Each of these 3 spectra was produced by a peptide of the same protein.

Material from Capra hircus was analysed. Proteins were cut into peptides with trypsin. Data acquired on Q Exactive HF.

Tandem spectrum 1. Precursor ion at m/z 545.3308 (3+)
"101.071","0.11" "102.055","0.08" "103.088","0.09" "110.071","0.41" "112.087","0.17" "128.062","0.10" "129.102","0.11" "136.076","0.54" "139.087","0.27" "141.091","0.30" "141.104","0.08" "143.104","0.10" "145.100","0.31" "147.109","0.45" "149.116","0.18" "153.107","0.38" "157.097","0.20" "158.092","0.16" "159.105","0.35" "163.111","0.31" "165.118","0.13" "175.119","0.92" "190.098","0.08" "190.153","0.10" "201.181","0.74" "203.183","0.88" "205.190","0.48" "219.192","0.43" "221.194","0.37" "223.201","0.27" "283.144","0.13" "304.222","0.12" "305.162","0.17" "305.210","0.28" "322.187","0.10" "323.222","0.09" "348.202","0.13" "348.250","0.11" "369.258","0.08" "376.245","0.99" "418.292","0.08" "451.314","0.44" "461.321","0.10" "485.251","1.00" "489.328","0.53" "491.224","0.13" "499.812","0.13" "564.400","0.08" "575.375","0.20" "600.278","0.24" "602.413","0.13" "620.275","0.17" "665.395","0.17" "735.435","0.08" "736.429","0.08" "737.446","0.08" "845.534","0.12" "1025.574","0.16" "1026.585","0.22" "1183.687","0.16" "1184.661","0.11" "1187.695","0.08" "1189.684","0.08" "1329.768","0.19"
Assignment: (itraq8)-AIIK(itraq8)DYFR
Confidence: firm, 99%
Interpreted peaks:
- imm. R-NH3, 112.09
- imm. Y, 136.08
- y1-NH3, 158.09
- y1, 175.12
- y2-NH3, 305.16
- intact tag, 305.21
- y2, 322.19
- a1, 348.25
- b1, 376.25
- y3, 485.25
- b2, 489.33
- b5++, 575.38
- y4, 600.28
- b3, 602.41

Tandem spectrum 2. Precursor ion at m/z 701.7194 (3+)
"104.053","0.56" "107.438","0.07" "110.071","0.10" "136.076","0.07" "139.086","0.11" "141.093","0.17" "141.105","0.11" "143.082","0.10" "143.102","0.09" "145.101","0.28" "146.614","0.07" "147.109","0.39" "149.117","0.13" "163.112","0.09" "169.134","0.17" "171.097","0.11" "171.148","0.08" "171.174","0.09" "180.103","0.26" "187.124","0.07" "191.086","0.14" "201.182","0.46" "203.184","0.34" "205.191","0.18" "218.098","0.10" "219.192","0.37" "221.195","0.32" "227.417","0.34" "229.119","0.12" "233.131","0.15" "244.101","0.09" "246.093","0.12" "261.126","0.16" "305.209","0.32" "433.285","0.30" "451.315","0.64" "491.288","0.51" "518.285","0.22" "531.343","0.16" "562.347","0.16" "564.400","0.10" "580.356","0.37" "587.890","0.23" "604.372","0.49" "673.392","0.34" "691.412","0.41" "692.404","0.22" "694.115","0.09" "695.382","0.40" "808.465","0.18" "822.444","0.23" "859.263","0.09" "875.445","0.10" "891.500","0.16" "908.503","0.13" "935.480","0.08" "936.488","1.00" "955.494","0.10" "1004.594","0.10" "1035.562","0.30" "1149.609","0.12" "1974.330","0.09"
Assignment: (itraq8)-WLSMNVLM(ox)LDEK(itraq8)
Confidence: firm, 99%
Interpreted peaks:
- imm. M, 104.05
- internal LD, 229.12
- internal LM(ox)-CO, 233.13
- internal LM(ox), 261.13
- intact tag, 305.21
- y1, 451.32
- b1, 491.29
- y2-H2O, 562.35
- y2, 580.36
- b2, 604.37
- b3-H2O, 673.39
- b3, 691.41
- y3, 695.38
- y4, 808.47
- b4, 822.44
- y5-CH4SO, 891.50
- b5, 936.49
- y5, 955.49
- b6, 1035.56

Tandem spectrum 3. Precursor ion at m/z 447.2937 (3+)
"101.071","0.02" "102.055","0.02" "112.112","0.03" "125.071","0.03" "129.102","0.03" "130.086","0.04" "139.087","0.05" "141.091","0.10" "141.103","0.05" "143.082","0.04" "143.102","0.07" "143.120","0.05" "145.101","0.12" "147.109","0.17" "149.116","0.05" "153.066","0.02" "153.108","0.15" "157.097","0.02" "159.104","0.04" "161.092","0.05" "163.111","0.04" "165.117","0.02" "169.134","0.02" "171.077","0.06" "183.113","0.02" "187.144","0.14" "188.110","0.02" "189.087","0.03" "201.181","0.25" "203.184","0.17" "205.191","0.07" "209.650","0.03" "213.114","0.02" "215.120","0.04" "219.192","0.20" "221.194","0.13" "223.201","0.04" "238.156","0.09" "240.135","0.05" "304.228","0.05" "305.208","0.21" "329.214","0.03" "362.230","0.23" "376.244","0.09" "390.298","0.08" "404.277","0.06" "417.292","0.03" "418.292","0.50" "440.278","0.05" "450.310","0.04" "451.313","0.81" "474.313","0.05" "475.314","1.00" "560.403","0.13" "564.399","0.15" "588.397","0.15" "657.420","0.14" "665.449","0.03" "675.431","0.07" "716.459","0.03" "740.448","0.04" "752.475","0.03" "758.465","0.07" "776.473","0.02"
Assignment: (itraq8)-LGISTIK(itraq8)
Confidence: firm, 99%
Interpreted peaks:
- internal ST-CO, 161.09
- internal ST-H2O, 171.08
- internal ST, 189.09
- intact tag, 305.21
- a1, 390.30
- b1, 418.29
- y1, 451.31
- b2, 475.31
- a3, 560.40
- y2, 564.40
- b3, 588.40
- b4-H2O, 657.42
- y3, 665.45
- b4, 675.43
- y4, 752.48
- b5-H2O, 758.47
- b5, 776.47

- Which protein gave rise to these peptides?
  Glycine amidinotransferase (GATM, A0A452EZU8).

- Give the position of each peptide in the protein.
  AIIKDYFR (198-205), WLSMNVLMLDEK (357-368), LGISTIK (386-392).

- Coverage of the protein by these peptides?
  They cover 27 of 423 residues (6%).